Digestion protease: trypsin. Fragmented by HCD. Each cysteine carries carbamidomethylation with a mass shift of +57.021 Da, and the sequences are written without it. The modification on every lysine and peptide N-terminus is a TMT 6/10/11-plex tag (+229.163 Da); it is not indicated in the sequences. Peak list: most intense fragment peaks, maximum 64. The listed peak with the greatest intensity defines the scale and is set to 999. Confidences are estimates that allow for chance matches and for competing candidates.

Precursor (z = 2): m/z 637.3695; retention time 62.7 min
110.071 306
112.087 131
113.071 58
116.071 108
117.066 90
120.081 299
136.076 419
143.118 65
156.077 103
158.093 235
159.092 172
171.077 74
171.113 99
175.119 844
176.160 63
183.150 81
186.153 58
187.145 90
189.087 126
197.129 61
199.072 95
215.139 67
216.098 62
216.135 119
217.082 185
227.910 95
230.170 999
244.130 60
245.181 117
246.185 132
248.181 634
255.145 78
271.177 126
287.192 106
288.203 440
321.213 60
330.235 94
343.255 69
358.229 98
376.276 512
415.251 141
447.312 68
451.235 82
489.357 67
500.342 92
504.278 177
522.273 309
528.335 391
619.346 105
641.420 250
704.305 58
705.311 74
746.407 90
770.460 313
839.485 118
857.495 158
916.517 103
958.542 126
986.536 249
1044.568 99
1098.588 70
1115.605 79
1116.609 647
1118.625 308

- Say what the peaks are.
  230.17 [whole tag] | 175.12 [y1] | 288.20 [y2] | 528.34 [b4] | 770.46 [b6] | 641.42 [b5] | 986.54 [b8] | 158.09 [y1-NH3] | 504.28 [y4] | 857.50 [b7] | 415.25 [b3] | 112.09 [Imm-R-NH3] | 958.54 [a8] | 271.18 [y2-NH3] | 839.49 [b7-H2O] | 287.19 [b1] | 916.52 [y8] | 358.23 [b2] | 330.24 [a2] | 500.34 [a4] | 746.41 [y6]

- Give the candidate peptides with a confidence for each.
  GAGLLESELR, 99%

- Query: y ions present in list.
  y1, y2, y4, y6 and y8.

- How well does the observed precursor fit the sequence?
  Theory gives m/z 637.3693; the error is then +0.3 ppm.